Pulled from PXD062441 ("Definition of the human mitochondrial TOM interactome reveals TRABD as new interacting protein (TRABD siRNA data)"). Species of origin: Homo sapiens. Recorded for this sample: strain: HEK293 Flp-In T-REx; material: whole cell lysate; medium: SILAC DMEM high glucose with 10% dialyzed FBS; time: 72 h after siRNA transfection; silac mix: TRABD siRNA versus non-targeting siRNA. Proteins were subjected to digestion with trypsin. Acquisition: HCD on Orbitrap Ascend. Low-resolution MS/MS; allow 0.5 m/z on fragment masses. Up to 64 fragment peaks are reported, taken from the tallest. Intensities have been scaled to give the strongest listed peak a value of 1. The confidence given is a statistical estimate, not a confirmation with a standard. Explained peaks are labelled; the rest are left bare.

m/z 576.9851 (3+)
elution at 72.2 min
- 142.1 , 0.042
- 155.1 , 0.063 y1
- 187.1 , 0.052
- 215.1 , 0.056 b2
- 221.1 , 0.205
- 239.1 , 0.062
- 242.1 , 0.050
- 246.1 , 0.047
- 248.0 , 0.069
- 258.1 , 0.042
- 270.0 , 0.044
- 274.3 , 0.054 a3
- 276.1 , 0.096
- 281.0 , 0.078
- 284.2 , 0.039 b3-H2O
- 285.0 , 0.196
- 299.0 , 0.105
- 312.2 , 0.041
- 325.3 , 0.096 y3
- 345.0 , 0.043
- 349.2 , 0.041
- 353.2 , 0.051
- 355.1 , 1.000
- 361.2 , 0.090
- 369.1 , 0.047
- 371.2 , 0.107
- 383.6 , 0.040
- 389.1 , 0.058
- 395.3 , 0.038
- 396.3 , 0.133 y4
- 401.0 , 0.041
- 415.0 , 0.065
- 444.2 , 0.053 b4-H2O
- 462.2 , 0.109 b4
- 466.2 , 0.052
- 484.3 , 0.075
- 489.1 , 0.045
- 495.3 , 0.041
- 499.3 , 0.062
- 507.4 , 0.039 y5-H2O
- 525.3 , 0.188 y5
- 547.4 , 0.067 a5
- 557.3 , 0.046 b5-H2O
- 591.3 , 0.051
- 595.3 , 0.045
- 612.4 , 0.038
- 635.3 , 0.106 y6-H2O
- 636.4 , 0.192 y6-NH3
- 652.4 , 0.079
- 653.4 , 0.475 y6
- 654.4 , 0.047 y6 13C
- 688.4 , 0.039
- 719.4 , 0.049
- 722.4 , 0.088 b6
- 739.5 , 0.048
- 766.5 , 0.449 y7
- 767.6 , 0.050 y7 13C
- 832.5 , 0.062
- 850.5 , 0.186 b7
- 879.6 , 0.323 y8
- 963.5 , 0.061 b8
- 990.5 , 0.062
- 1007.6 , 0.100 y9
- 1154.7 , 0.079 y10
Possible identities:
* ITSC[Carbamidomethyl]IFQLLQEAGIK[Label:13C(6)15N(2)] | very strong
PTMs: carbamidomethylation on C4 and a heavy SILAC label on K15
Chemical formula: C71[13C]6H129N17[15N]2O23S
Precursor error: -2.1 ppm
Bond coverage: 11 of 14
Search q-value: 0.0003
Source protein: Bifunctional phosphoribosylaminoimidazole carboxylase/phosphoribosylaminoimidazole succinocarboxamide synthetase (PAICS, P22234)
Taxon: Homo sapiens
Precursor neutral mass: 1727.933 Da